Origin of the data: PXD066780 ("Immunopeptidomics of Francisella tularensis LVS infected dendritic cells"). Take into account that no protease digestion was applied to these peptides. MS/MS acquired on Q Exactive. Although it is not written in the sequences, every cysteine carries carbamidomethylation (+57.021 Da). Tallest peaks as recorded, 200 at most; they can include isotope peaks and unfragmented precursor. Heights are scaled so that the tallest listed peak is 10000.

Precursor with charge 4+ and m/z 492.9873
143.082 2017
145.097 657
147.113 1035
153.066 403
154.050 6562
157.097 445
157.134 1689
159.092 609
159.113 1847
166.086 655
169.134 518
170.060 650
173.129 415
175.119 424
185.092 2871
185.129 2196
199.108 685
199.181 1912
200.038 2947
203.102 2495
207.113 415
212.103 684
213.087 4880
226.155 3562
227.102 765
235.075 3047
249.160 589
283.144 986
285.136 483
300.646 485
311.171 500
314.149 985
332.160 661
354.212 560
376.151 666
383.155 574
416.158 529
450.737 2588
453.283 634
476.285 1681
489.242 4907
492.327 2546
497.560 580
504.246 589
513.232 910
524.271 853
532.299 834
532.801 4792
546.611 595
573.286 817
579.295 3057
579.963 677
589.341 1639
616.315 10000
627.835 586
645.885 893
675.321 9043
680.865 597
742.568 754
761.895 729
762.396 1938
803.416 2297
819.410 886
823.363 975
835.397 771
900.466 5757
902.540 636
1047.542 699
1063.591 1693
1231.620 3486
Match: SM[Oxidation]PDYKPSFPKWARQD (99%)
Formula: C89H129N23O26S
Calculated monoisotopic mass: 1967.9200 Da
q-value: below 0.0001
Protein: Cyclin-dependent kinase 2 (Cdk2, P97377)
Location: 280-295
Protein's organism: Mus musculus
Order taken from the database: S1-M2, Y5-K6, P7-S8, A13-D16
Explained peaks: 159.092 imm W, 235.075 b2, 314.149 int PSF-H2O, 332.160 int PSF, 376.151 int PDY, 383.155 b4-CH4SO, 450.737 y7++, 489.242 y4, 504.246 int PDYK, 524.271 y8++, 546.611 y13+++, 616.315 y10++, 675.321 y5, 761.895 y12++, 803.416 y6, 819.410 y13++, 900.466 y7, 1047.542 y8, 1231.620 y10